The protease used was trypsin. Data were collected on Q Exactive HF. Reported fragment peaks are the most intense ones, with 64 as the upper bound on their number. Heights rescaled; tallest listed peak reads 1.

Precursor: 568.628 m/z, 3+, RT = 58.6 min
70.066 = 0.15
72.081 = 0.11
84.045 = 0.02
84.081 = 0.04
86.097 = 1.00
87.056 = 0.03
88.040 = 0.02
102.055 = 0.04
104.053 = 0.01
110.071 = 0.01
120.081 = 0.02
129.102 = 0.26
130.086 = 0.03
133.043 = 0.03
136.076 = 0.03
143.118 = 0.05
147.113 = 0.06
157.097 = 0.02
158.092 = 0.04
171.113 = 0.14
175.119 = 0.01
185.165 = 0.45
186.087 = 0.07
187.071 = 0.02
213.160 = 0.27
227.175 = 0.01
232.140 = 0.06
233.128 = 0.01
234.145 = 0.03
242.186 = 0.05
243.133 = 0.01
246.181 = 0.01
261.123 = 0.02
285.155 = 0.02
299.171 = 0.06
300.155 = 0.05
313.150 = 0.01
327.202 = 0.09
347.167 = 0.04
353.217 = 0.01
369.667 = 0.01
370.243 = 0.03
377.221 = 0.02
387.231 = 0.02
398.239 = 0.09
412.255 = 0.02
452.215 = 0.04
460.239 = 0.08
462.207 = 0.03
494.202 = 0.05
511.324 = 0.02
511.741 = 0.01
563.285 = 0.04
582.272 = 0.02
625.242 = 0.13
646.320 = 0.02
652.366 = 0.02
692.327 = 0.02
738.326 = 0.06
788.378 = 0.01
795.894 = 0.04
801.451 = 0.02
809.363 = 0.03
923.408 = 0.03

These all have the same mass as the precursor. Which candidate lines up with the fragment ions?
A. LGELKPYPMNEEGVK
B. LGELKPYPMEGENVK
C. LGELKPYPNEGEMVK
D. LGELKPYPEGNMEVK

Answer: C

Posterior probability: 0.99
Peaks accounted for: {"147.113": "y1 +K", "246.181": "y2 +V", "377.221": "y3 +M", "563.285": "y5 +GE", "692.327": "y6 +E", "452.215": "y8^2 +PN", "582.272": "y10^2 +PY", "646.320": "y11^2 +K", "795.894": "y14^2 +GEL", "171.113": "b2 +LG", "300.155": "b3 +E", "801.451": "b7", "129.102": "y1-H2O", "130.086": "y1-NH3", "143.118": "a2", "187.071": "int. GE", "233.128": "int. PY-CO", "242.186": "int. LK", "243.133": "int. EL", "261.123": "int. PY", "70.066": "imm. P", "72.081": "imm. V", "84.045": "imm. E-H2O", "84.081": "imm. K-NH3", "86.097": "imm. L/I", "87.056": "imm. N", "102.055": "imm. E", "104.053": "imm. M", "136.076": "imm. Y"}